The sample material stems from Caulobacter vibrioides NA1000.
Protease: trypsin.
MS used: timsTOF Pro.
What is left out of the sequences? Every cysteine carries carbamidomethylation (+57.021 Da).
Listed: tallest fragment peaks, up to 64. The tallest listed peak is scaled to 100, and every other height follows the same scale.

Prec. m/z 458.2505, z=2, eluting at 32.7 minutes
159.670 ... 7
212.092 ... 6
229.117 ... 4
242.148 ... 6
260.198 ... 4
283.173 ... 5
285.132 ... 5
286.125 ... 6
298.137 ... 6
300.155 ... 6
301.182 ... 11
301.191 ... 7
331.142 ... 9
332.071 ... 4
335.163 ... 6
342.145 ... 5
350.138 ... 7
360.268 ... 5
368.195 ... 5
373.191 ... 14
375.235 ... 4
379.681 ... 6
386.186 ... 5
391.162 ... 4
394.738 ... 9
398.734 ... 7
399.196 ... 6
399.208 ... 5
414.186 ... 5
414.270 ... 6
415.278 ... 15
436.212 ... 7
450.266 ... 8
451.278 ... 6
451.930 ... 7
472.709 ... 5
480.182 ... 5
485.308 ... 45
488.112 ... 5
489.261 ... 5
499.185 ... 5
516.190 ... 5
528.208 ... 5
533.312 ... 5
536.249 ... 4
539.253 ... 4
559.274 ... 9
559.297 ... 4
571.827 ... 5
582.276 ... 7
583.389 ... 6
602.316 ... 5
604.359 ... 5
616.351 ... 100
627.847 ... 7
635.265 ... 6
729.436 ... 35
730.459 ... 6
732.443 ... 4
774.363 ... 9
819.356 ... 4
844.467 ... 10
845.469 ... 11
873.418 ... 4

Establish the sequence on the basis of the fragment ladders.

Given a precursor m/z of 458.2505 and a charge of 2+, the neutral mass equals 914.486 Da.

Take water plus a proton (19.018) as the start and read the y series from the C-terminus:
y? 301.191: +282.173 = a stretch of undetermined residues
y? 414.270: +113.079 = L/I
y? 485.308: +71.038 = A
y? 616.351: +131.043 = M
y? 729.436: +113.085 = L/I
y? 844.467: +115.031 = D
From the final y ion to the whole peptide (MH+): 71.03 = A

Result: ADLMAL<282.173>, incomplete where a mass is shown. Read L as L or I.

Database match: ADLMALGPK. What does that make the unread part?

282.173: GPK, 282.169 by calculation
Its calculated mass is 914.490 Da, and the precursor gives 914.486.

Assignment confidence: 99%
What each peak is: 300.155 is b3 | 301.191 is y3 | 373.191 is internal-MALG | 414.270 is y4 | 485.308 is y5 | 616.351 is y6 | 729.436 is y7 | 844.467 is y8